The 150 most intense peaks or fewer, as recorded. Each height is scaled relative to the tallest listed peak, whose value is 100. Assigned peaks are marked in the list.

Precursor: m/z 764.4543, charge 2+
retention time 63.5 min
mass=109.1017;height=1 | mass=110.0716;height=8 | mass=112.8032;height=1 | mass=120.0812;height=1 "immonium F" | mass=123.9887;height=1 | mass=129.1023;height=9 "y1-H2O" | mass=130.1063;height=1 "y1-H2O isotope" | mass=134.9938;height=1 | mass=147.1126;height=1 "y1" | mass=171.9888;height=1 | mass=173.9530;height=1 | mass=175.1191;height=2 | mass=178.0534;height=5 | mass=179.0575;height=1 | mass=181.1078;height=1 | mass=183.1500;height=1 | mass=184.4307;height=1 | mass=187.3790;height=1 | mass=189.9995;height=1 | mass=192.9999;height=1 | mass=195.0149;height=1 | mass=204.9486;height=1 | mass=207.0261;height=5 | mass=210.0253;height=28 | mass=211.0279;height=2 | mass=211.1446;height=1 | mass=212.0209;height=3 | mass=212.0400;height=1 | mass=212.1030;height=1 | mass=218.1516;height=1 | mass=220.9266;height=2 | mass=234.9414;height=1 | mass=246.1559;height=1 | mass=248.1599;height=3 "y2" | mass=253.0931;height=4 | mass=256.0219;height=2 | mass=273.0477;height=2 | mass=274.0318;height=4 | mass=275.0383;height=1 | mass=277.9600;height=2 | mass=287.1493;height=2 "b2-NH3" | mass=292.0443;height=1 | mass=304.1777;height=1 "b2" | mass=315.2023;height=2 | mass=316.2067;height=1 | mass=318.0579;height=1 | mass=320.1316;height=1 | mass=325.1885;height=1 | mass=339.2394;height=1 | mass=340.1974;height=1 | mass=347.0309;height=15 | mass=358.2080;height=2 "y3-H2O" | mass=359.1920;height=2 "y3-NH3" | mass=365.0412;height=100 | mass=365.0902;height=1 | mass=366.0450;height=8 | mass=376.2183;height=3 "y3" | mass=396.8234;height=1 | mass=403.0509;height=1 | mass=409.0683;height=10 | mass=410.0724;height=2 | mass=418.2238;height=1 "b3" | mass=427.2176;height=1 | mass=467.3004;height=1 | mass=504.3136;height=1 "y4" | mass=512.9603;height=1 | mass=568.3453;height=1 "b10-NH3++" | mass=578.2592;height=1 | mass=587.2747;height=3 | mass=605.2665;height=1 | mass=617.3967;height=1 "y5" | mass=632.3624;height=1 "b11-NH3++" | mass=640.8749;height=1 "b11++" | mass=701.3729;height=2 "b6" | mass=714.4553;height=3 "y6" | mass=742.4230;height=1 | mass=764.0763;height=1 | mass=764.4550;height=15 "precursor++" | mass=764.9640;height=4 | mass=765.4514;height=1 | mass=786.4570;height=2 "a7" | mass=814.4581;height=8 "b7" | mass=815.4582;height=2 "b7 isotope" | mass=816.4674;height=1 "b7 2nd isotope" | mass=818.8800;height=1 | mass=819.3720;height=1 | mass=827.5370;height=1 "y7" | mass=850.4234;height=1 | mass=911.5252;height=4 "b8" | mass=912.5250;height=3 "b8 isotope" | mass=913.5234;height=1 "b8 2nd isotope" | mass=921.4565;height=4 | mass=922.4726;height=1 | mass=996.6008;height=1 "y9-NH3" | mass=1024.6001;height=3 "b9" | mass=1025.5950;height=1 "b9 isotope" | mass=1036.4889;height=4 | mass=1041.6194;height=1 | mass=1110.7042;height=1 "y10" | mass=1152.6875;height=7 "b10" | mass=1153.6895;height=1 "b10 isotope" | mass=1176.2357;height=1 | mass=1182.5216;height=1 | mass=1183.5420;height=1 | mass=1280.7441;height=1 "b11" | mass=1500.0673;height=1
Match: FRNPSVLPLKQTK
Confidence in the match: 0.99
PTMs: none
Monoisotopic mass: 1526.8933 Da
Intensity explained: 25%
Bond coverage: 9 of 12
Taxon: Leishmania tarentolae
Measured neutral mass: 1526.894 Da
Order not shown by the fragments: F1-R2, P4-V6

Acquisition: The study covers Leishmania tarentolae and Trypanosoma cruzi cruzi. Digestion enzyme: trypsin. Acquisition details: instrument Q Exactive, fragmentation HCD.